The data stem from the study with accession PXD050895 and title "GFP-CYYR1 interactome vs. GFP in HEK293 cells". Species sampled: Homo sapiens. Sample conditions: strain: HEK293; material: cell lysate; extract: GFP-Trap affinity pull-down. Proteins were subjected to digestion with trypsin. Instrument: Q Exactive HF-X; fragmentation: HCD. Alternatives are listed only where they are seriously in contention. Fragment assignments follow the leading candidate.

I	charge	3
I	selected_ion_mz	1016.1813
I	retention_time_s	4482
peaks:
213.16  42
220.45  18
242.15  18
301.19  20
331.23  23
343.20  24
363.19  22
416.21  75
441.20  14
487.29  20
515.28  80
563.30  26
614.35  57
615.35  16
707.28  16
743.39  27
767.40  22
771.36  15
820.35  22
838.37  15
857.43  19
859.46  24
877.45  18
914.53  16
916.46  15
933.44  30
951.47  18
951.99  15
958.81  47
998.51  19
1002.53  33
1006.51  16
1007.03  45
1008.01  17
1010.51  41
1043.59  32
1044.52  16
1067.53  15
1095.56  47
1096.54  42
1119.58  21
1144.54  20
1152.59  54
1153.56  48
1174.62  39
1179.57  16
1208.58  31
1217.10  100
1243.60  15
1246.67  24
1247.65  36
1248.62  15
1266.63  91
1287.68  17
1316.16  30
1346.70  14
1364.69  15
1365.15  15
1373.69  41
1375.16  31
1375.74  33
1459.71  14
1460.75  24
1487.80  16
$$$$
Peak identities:
331.23: y3 +ALK
914.53: y8
1043.59: y9 +E
1174.62: y10 +M
1287.68: y11 +L
1487.80: y13 +LS
951.99: y17(2+)
1002.53: y18(2+) +T
1095.56: y20(2+) +GE
1152.59: y21(2+) +N
1217.10: y22(2+) +E
1266.63: y23(2+) +V
1316.16: y24(2+) +V
1373.69: y25(2+) +D
301.19: b3 +TAK
416.21: b4 +D
515.28: b5 +V
614.35: b6 +V
743.39: b7 +E
857.43: b8 +N
1144.54: b11 +GET
1208.58: y22-NH3(2+)
1364.69: y25-H2O(2+)
1365.15: y25-NH3(2+)
363.19: b7-H2O(2+)
771.36: b15-H2O(2+)
487.29: a5
1010.51: precursor-NH3(3+)
242.15: int. QL
343.20: int. KDV
Proposed sequence: TAKDVVENGETADQTLSLMEQLRGEALK, probability 99%
Mods: none
Chemical formula: C127H216N36O48S
Mass error: -2.2 ppm
Intensity explained: 57%
Backbone bonds with an ion: 14 of 27
Taxon: Homo sapiens
Measured neutral mass: 3045.522 Da